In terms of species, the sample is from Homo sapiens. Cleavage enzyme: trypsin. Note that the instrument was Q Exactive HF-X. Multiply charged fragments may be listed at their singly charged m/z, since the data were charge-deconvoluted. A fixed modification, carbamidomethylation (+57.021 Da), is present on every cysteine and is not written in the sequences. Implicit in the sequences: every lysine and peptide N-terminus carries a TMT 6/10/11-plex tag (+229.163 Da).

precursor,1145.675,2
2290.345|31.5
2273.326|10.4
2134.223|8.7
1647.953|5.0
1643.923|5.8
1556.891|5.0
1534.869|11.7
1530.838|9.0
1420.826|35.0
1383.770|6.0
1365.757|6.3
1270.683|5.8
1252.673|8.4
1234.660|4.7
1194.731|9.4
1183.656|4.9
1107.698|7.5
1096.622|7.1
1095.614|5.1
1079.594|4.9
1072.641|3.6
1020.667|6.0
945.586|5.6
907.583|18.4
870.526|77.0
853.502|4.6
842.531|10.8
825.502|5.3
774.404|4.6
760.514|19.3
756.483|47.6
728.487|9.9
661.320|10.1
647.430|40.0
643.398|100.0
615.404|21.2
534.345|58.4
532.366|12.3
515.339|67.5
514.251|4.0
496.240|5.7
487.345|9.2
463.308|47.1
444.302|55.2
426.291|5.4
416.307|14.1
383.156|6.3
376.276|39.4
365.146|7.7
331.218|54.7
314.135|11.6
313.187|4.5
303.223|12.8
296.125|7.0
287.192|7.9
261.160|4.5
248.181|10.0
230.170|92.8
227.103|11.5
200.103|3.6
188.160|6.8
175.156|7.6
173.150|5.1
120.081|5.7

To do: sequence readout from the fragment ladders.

Charge 2+ and m/z 1145.675 put the neutral mass of the precursor at 2289.335 Da.

y ions: C-terminus first, starting mass water plus a proton (19.018):
y1 376.276: +357.258 = K(+229.16)
y2 463.308: +87.032 = S
y3 534.345: +71.037 = A
y4 647.430: +113.085 = L/I
y5 760.514: +113.084 = L/I
y6 907.583: +147.069 = F
y7 1020.667: +113.084 = L/I
y8 1107.698: +87.031 = S
y9 1194.731: +87.033 = S
y11 1420.826: +226.095 = a gap consistent with E + P
y12 1534.869: +114.043 = N
y13 1647.953: +113.084 = L/I
Step from the final y ion to the whole peptide (MH+): 642.39 = a gap (residues unknown)

b series, N-terminal residue first, counted from a proton (1.007):
b1 331.218: +330.211 = T with the terminal +229.16
b2 444.302: +113.084 = L/I
b3 515.339: +71.037 = A
b4 643.398: +128.059 = Q
b5 756.483: +113.085 = L/I
b6 870.526: +114.043 = N
b8 1096.622: +226.096 = a gap consistent with E + P
b9 1183.656: +87.034 = S
b10 1270.683: +87.027 = S
b11 1383.770: +113.087 = L/I
b12 1530.838: +147.068 = F
b13 1643.923: +113.085 = L/I

Reading, N- to C-terminus: TLAQLN[226.096]SSLFLLASK (unresolved stretches are given as masses). Mass does not tell L from I, so L stands for either.

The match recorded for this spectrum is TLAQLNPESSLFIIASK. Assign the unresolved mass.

PE weighs 226.095, for the gap of 226.096.
Peptide mass: 2289.335 Da (calculated).

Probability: 0.99
Peak identities: 643.398 b4; 230.170 tag ion; 870.526 b6; 515.339 b3; 534.345 y3; 444.302 b2; 331.218 b1; 756.483 b5; 463.308 y2; 647.430 y4; 376.276 y1; 1420.826 y11; 2290.345 parent; 615.404 a4; 760.514 y5; 907.583 y6; 416.307 a2; 303.223 a1; 1534.869 y12; 314.135 int(PES); 227.103 int(PE); 842.531 a6; 661.320 int(PESSLF); 728.487 a5; 1194.731 y9; 487.345 a3; 1530.838 b12; 1252.673 b10-H2O; 1107.698 y8; 1096.622 b8; 296.125 int(PES-H2O); 1365.757 b11-H2O; 1020.667 y7; 1383.770 b11; 1270.683 b10; 1643.923 b13; 120.081 F immonium; 426.291 b2-H2O; 1647.953 y13; 1183.656 b9; 1079.594 b8-NH3; 853.502 b6-NH3; 261.160 int(LF); 313.187 int(LAQ); 514.251 int(PESSL); 200.103 int(AQ)